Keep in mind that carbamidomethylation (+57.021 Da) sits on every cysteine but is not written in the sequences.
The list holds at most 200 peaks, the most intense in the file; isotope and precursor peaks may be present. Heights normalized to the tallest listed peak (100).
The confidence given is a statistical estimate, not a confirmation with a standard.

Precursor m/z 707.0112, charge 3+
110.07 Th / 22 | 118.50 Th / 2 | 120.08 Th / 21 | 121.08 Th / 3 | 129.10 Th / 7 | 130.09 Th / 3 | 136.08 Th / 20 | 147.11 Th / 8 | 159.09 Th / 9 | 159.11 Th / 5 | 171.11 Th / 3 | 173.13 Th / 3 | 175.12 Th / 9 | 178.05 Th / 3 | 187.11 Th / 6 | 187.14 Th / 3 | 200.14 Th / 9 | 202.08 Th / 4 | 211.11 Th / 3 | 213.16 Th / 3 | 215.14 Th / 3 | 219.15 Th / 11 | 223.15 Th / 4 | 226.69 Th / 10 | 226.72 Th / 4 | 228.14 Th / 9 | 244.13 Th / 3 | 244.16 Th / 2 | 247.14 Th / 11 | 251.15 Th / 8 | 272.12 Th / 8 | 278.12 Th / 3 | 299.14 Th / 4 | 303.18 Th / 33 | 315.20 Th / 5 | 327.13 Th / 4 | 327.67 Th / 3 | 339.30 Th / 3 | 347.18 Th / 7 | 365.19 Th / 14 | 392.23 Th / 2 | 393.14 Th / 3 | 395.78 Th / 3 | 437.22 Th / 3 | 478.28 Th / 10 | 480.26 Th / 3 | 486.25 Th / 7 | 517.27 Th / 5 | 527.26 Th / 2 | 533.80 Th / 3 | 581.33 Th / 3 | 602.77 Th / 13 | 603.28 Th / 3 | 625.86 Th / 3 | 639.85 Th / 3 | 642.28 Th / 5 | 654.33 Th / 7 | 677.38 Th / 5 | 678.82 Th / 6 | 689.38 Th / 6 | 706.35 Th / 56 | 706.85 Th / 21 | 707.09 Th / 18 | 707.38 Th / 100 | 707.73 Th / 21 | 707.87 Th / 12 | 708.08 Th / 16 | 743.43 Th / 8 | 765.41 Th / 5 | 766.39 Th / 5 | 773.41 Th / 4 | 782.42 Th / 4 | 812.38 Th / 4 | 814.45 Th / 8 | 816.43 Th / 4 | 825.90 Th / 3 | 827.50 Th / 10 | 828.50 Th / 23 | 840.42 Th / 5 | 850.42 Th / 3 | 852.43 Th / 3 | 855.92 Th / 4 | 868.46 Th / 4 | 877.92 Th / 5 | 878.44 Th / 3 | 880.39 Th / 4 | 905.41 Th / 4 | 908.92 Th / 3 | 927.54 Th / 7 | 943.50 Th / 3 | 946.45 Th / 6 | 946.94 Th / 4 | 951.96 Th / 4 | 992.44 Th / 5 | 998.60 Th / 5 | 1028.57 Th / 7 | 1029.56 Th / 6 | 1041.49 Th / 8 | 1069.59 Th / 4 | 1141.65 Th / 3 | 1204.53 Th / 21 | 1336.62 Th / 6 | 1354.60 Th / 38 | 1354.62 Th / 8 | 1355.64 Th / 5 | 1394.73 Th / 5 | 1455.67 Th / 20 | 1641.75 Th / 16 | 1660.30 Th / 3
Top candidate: NIHLWTPTDGGSWHVDQR, probability 0.99
Precursor mass error: +4.1 ppm
Share of listed intensity explained: 25%
Backbone bonds with an ion: 11 of 17
Protein match: Glutamate-rich WD repeat-containing protein 1 (GRWD1, Q9BQ67)
Position in protein: 238-255
Protein's organism: Homo sapiens
Order not fixed by the main ion series: N1-I2, P7-D9, G10-S12, V15-D16
Peaks accounted for:
m/z 175.12: y1
m/z 303.18: y2
m/z 517.27: y4
m/z 654.33: y5
m/z 327.67: y5²⁺
m/z 840.42: y6
m/z 1041.49: y9
m/z 1354.62: y12
m/z 1455.67: y13
m/z 1641.75: y14
m/z 877.92: y15²⁺
m/z 946.45: y16²⁺
m/z 228.14: b2
m/z 365.19: b3
m/z 478.28: b4
m/z 765.41: b6
m/z 908.92: b16²⁺
m/z 1336.62: y12-H2O
m/z 812.38: y14-H2O²⁺
m/z 211.11: b2-NH3
m/z 347.18: b3-H2O
m/z 200.14: a2
m/z 202.08: internal-GGS
m/z 110.07: imm H
m/z 159.09: imm W

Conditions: The sample derives from Homo sapiens. Conditions of this sample: material: cell lysate immunoprecipitate; genotype: USP20-Flag overexpression; treatment: control IgG pull-down. The proteins were cleaved with trypsin. Acquired on Orbitrap Exploris 480. Fragment m/z values are singly charged equivalents where a charge could be assigned, and as recorded otherwise.